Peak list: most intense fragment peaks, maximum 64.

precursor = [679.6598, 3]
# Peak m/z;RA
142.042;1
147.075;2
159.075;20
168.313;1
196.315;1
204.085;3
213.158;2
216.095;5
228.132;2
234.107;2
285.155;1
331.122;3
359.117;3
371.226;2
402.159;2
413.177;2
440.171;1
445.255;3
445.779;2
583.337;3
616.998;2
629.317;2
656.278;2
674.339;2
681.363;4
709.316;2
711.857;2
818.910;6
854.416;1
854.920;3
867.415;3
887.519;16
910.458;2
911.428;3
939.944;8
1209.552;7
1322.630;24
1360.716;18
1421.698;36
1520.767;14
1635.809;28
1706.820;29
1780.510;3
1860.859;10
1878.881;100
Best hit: SAGDADVVIEARSGPQAHEGA (99%)
PTMs: none; Precursor mass error: +0.8 ppm; Residues the ladder does not order: S1-A2, E10-G14, P15-A17, H18-E19, G20-A21
Annotation: {"y19": 1878.881, "y14": 1421.698, "y17": 1706.820, "y16": 1635.809, "y13": 1322.630, "b2": 159.075, "y15": 1520.767, "y19-H2O": 1860.859, "y19++": 939.944, "y12": 1209.552, "b3": 216.095, "y18++": 911.428, "GDAD internal": 359.117, "b4": 331.122, "y2": 147.075, "VI internal": 213.158, "y7": 709.316, "b5": 402.159, "y4": 413.177}

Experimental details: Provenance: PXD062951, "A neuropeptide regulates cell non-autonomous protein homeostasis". Source species: Caenorhabditis elegans. Sample conditions: material: whole worms (adult hermaphrodites); time: day 2 of adulthood; medium: liquid culture with E. coli OP50; extract: methanol/water/acetic acid peptide extract, delipidated, size-excluded, C18 desalted. The analysis was done without digesting the sample with a protease. For these measurements the instrument was Q Exactive.